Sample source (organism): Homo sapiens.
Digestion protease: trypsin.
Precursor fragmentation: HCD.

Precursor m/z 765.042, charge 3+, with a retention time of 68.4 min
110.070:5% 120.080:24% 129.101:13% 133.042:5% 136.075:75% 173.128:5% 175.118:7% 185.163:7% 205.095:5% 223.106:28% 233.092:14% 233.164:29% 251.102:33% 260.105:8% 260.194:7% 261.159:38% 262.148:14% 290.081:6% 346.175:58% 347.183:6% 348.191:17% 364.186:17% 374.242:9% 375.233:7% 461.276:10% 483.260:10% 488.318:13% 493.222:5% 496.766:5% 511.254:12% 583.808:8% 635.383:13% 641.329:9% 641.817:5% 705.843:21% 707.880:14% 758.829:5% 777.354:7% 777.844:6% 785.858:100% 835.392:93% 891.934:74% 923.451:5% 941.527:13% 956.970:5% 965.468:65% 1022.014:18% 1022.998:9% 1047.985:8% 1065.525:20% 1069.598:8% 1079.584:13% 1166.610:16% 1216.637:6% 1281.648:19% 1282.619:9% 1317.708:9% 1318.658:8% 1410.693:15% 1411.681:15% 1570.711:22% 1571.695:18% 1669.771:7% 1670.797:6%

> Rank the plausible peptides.
YSLFLVC[+57.0215]EDSSNDKFLISR, 99%

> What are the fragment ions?
120.080 = immonium F; 133.042 = immonium C(cam); 136.075 = immonium Y; 175.118 = y1; 223.106 = a2; 233.092 = b2-H2O; 233.164 = LF-CO internal; 251.102 = b2; 260.105 = VC[+57.0215] internal; 261.159 = LF internal; 262.148 = y2; 290.081 = C[+57.0215]E internal; 346.175 = b3-H2O; 348.191 = SLF internal; 364.186 = b3; 374.242 = LFL internal; 375.233 = y3; 461.276 = SLFL internal; 483.260 = a4; 488.318 = y4; 511.254 = b4; 583.808 = y10++; 635.383 = y5; 641.329 = y11++; 705.843 = y12++; 777.354 = y13-NH3++; 785.858 = y13++; 835.392 = y14++; 891.934 = y15++; 965.468 = y16++; 1022.014 = y17++; 1065.525 = y18++; 1079.584 = y9; 1166.610 = y10; 1281.648 = y11; 1410.693 = y12; 1570.711 = y13; 1669.771 = y14

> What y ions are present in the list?
y1, y2, y3, y4, y5, y9, y10, y11, y12, y13, y14, y15, y16, y17 and y18.

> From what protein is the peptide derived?
cGMP-specific 3',5'-cyclic phosphodiesterase (PDE5A, O76074), residues 185 to 203.

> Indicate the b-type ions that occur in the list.
b2, b3 and b4.

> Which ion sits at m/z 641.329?
What appears at m/z 641.329 is y11++, namely the last 11 residues (DSSNDKFLISR), charge 2+.